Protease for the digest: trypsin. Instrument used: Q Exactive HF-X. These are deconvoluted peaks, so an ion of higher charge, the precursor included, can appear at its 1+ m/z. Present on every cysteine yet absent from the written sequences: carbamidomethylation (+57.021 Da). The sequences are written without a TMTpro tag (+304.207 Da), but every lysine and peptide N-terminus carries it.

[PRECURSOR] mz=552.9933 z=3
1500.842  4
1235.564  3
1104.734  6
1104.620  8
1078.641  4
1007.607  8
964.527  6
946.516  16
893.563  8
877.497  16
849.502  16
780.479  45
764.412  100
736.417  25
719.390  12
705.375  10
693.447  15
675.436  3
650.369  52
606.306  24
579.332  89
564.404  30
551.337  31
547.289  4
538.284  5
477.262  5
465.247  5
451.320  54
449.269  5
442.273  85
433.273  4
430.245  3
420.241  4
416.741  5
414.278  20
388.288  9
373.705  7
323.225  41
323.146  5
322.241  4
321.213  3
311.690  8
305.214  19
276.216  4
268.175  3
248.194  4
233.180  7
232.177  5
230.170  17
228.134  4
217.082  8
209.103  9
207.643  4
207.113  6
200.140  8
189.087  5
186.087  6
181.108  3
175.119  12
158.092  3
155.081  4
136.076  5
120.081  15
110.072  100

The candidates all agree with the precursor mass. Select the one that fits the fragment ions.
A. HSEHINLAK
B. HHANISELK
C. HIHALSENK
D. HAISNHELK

B, namely HHANISELK.

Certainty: confident
Ions assigned:
451.320 y1
564.404 y2
693.447 y3
780.479 y4
893.563 y5
1007.607 y6
1078.641 y7
442.273 b1
579.332 b2
650.369 b3
764.412 b4
877.497 b5
964.527 b6
547.289 b7(2+)
675.436 y3-18
373.705 b4-18(2+)
430.245 b5-18(2+)
946.516 b6-18
538.284 b7-18(2+)
414.278 a1
551.337 a2
736.417 a4
849.502 a5
158.092 int AN-28
181.108 int HA-28
186.087 int AN
189.087 int SE-28
200.140 int NI-28
209.103 int HA
217.082 int SE
228.134 int NI
323.146 int HAN
110.072 immonium H
305.214 tag ion